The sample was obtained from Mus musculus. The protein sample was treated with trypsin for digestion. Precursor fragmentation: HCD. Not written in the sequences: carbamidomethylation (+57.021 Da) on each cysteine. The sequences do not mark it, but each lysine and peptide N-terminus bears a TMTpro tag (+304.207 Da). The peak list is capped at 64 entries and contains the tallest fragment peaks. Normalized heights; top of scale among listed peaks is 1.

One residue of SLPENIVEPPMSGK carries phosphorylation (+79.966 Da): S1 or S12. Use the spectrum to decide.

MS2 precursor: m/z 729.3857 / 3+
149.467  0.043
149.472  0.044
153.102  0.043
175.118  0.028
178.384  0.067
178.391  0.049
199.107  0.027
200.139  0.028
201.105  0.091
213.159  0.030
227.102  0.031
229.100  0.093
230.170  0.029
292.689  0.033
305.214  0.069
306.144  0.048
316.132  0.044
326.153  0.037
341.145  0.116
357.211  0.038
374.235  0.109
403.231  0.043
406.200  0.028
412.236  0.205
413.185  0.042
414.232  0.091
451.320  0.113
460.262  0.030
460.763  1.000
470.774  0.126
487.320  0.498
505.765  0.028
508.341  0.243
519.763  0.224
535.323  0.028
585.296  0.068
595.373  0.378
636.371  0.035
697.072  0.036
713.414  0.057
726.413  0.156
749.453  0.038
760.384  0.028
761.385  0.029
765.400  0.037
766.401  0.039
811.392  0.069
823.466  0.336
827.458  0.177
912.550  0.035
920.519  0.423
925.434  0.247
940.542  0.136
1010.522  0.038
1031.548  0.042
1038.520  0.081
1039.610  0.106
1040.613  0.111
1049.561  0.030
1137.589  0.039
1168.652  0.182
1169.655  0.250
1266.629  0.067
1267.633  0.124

S1 is the site: S[Phospho]LPENIVEPPMSGK. Take y6(2+) at 460.763, y3 at 595.373 and y6 at 920.519: this evidence fits S1 and not S12.

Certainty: confident
Fragment matches:
| m/z | ion |
|---|---|
| 460.763 | y6(2+) |
| 487.320 | b2-H3PO4 |
| 920.519 | y6 |
| 595.373 | y3 |
| 823.466 | y5 |
| 1169.655 | b8-H3PO4 13C |
| 925.434 | b5 |
| 508.341 | y2 |
| 412.236 | y5(2+) |
| 1168.652 | b8-H3PO4 |
| 827.458 | b5-H3PO4 |
| 726.413 | y4 |
| 940.542 | b6-H3PO4 |
| 341.145 | PEN internal |
| 451.320 | y1 |
| 1040.613 | b7-H3PO4 13C |
| 1039.610 | b7-H3PO4 |
| 229.100 | PM internal |
| 201.105 | PM-CO internal |
| 1038.520 | b6 |
| 811.392 | b4 |
| 305.214 | intact tag |
| 585.296 | b2 |
| 1266.629 | b8 |
| 713.414 | b4-H3PO4 |
| 316.132 | PMS internal |
| 403.231 | y5-H2O(2+) |
| 1031.548 | y7-H2O |
| 413.185 | PPMS internal |
| 1137.589 | b7 |
| 1010.522 | a6 |
| 326.153 | PPM internal |
| 227.102 | PE internal |
| 1049.561 | y7 |
| 213.159 | IV internal |
| 199.107 | PE-CO internal |